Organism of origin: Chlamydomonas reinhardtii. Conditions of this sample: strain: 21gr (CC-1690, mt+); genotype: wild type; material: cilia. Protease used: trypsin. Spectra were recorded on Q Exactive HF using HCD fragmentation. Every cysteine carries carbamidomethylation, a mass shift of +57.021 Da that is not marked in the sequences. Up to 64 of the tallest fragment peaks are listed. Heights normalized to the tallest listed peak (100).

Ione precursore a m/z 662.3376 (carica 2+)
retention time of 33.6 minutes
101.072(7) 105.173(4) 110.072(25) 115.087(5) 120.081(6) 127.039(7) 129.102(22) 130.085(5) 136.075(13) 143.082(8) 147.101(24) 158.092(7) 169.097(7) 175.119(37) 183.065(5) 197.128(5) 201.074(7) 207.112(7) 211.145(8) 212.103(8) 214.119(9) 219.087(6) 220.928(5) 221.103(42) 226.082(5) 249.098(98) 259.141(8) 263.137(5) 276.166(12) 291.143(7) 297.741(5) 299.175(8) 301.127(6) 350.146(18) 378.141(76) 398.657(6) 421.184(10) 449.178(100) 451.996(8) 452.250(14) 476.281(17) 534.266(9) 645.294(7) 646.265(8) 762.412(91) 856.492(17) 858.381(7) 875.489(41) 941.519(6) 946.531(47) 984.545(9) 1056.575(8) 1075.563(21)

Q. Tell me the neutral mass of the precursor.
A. In daltons, 1322.661, from (m/z − 1.00728) × 2.

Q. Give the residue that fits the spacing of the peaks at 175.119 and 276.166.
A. The distance between the peaks is 101.047, which fits the residue mass of threonine (T), 101.048.

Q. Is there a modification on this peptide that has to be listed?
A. Yes - cyclisation to pyroglutamate on the N-terminus.

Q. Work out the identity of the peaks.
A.
* 175.119 = y1
* 276.166 = y2
* 762.412 = y7
* 875.489 = y8
* 946.531 = y9
* 249.098 = b2
* 378.141 = b3
* 449.178 = b4
* 158.092 = y1-NH3
* 259.141 = y2-NH3
* 645.294 = b6-H2O
* 221.103 = a2
* 350.146 = a3
* 421.184 = a4
* 101.072 = Q immonium
* 110.072 = H immonium

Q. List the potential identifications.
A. (pyro)-QHEAITSNIATR, probability 99%

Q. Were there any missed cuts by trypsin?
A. None were missed.

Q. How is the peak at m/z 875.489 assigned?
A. The peak at m/z 875.489 comes from y8, that is, the last 8 residues (ITSNIATR), charge 1+.